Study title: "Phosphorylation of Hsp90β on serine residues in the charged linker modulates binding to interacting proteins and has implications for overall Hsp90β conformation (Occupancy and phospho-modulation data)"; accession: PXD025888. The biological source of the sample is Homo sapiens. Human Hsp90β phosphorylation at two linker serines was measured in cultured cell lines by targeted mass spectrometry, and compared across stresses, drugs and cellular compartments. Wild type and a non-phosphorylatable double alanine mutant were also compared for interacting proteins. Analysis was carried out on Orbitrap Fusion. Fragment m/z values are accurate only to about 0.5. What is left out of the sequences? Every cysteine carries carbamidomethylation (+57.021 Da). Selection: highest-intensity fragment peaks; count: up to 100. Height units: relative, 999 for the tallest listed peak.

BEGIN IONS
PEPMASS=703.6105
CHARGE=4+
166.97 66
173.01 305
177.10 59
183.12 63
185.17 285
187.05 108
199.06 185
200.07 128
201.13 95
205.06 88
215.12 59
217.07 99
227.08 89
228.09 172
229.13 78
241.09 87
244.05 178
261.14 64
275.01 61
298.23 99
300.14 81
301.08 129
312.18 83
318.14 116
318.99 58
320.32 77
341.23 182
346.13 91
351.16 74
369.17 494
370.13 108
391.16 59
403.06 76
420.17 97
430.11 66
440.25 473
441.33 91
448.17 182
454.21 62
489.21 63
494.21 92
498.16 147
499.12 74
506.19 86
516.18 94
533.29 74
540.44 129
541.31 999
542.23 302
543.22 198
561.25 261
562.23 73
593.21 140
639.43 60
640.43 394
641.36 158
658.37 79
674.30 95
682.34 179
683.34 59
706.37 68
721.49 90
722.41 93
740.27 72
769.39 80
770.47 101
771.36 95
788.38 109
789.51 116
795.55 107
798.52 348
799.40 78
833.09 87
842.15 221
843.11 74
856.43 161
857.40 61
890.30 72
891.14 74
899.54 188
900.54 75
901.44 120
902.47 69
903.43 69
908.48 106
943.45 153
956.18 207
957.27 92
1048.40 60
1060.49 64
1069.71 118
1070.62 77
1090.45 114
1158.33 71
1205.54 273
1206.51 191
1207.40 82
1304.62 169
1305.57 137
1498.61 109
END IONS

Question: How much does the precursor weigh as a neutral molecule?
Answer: Multiplying (m/z − 1.00728) by 4 gives a neutral mass of 2810.413 Da.

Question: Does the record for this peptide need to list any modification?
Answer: Yes: a heavy SILAC label on R27.

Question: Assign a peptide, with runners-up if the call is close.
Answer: DGAGFLINLIDSPGHVDFSSEVTAALR(+10) (prob. 99%)

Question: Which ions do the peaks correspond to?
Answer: 173.01: b2, 185.17: y1, 244.05: b3, 298.23: y2, 301.08: b4, 351.16: y3-H2O, 369.17: y3, 370.13: y3 13C, 420.17: a5, 430.11: b5-H2O, 440.25: y4, 441.33: y4 13C, 448.17: b5, 541.31: y5, 542.23: y5 13C, 561.25: b6, 562.23: b6 13C, 640.43: y6, 641.36: y6 13C, 674.30: b7, 721.49: y13²⁺, 769.39: y7, 788.38: b8, 798.52: y15²⁺, 842.15: y16²⁺, 856.43: y8, 857.40: y8 13C, 899.54: y17²⁺ or y26³⁺, 901.44: b9, 902.47: b9 13C, 943.45: y9, 956.18: y18²⁺, 1060.49: y20-H2O²⁺, 1069.71: y20²⁺, 1090.45: y10, 1205.54: y11, 1206.51: y11 13C, 1304.62: y12, 1305.57: y12 13C, 1498.61: y14

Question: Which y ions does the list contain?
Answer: y1, y2, y3, y4, y5, y6, y7, y8, y9, y10, y11, y12, y13, y14, y15, y16, y18 and y20.

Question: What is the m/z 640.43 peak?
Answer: The peak at m/z 640.43 is assigned to y6, which represents the last 6 residues (VTAALR), charge 1+.